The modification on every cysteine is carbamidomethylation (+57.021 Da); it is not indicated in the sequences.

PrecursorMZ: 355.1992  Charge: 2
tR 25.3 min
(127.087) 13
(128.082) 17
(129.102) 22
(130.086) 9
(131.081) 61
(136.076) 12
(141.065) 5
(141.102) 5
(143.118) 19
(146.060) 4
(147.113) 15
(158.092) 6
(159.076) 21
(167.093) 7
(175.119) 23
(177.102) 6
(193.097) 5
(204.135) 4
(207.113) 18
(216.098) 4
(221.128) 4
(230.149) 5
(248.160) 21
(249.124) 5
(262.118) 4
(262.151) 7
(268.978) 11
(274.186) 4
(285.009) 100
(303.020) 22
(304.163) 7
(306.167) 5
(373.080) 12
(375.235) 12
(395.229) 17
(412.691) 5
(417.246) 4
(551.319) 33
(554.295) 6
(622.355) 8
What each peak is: 129.102: y1-H2O, 130.086: y1-NH3, 131.081: a2, 141.065: b2-H2O, 147.113: y1, 159.076: b2, 216.098: b3, 230.149: y2-H2O, 248.160: y2, 304.163: GVF internal, 395.229: y3, 551.319: y5, 622.355: y6
Rank 1: SAGVFTK
Confidence: very high
Modified residues: none
Cleavages seen: 6 of 6
Species: Homo sapiens
Precursor neutral mass: 708.384 Da
Order not fixed by the main ion series: none

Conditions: The sample originates from Homo sapiens. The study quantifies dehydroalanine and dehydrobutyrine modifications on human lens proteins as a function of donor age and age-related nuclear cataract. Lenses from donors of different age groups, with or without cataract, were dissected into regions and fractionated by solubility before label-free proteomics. Peptides were produced with trypsin as the protease. Spectra were acquired by HCD fragmentation; the instrument was Q Exactive.